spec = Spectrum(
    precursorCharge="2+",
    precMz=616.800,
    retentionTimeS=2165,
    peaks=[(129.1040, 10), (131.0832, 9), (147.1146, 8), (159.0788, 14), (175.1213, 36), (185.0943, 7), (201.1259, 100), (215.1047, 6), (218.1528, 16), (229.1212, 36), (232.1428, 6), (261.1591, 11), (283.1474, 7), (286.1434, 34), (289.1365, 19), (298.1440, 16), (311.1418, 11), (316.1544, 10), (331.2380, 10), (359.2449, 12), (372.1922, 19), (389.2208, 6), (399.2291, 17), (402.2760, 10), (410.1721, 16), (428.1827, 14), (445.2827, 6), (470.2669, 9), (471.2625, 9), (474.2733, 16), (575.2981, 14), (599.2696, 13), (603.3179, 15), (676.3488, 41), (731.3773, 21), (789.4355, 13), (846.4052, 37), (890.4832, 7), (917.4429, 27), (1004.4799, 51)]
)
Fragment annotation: 201.1259 (a2) | 1004.4799 (y9) | 846.4052 (y7) | 229.1212 (b2) | 175.1213 (y1) | 917.4429 (y8) | 731.3773 (y6) | 298.1440 (b3-H2O) | 474.2733 (y4) | 603.3179 (y5) | 159.0788 (internal SA) | 359.2449 (y3) | 316.1544 (b3) | 131.0832 (internal SA-CO)
Suggested sequence: DLSADQEDAIR
Estimated confidence: very high
Molecular formula: C49H81N15O22
Monoisotopic mass: 1231.5681 Da
Bond coverage: 8 of 10
Organism: Leuconostoc gelidum

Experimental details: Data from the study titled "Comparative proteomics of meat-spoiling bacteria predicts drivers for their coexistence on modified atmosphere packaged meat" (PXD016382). Conditions of this sample: material: bacterial cells; medium: meat simulation medium; time: exponential growth phase. Proteins were digested with trypsin. Spectra from Q Exactive HF-X, fragmentation method HCD.